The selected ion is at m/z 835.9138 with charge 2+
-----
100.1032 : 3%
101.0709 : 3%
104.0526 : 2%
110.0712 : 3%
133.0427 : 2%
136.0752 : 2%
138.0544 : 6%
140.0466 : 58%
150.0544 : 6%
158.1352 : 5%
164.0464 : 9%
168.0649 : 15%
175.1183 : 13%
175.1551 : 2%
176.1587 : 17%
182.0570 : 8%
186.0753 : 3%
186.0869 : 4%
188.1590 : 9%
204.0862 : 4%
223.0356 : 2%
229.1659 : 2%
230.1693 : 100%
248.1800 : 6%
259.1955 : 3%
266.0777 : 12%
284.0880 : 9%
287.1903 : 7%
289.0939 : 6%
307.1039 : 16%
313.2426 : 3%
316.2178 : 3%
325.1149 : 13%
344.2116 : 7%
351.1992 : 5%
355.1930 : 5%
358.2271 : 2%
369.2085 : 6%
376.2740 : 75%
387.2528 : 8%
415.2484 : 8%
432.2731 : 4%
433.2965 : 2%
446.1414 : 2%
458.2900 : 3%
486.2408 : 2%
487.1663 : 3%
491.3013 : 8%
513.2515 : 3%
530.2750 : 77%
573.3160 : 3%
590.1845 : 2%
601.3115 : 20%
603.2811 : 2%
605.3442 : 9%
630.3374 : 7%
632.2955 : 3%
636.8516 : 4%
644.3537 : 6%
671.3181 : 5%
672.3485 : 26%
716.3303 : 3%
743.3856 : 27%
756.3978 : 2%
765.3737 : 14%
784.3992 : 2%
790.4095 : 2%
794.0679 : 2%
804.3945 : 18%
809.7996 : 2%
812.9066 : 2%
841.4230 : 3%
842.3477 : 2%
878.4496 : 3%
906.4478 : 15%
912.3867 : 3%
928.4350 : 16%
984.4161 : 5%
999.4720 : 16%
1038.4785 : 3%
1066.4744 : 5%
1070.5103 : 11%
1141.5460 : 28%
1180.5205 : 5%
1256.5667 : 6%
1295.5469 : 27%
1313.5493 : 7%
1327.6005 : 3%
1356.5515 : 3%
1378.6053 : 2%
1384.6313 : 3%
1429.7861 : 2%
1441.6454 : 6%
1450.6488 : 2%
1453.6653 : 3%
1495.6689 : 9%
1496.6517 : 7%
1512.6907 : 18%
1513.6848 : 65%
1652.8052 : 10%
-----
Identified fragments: Imm-C(cam) at 133.0427; Imm-Y at 136.0752; cleaved tag at 230.1693; a1 at 259.1955; b1 at 287.1903; a2 at 316.2178; b2 at 344.2116; y1 at 376.2740; a3 at 387.2528; b3 at 415.2484; y2 at 491.3013; b4 at 530.2750; a5 at 573.3160; b5 at 601.3115; y3 at 605.3442; a6 at 644.3537; b6 at 672.3485; b7 at 743.3856; y4 at 765.3737; a8 at 878.4496; b8 at 906.4478; y5 at 928.4350; y6 at 999.4720; a9 at 1038.4785; b9 at 1066.4744; y7 at 1070.5103; y8 at 1141.5460; b10 at 1180.5205; y9 at 1256.5667; b11 at 1295.5469; y10 at 1327.6005; y11 at 1384.6313
Suggested sequence: (+229.16)-GGADAAAYC(+57.02)NDK(+229.16)
Confidence in the match: 0.99
PTMs: a TMT 6/10/11-plex tag on the N-terminus, carbamidomethylation on C9 and a TMT 6/10/11-plex tag on K12 | Molecular formula: C64[13C]8H113N17[15N]2O24S | Monoisotopic mass: 1669.8136 Da | Precursor error: -0.3 ppm | Matched intensity: 53% | Bond coverage: 11 of 11 | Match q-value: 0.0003 | Measured neutral mass: 1669.813 Da

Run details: The sample was obtained from Nematostella vectensis. Sample details: material: decellularized mesoglea (extracellular matrix). Cleaved with trypsin. The experiment used Q Exactive as its mass spectrometer.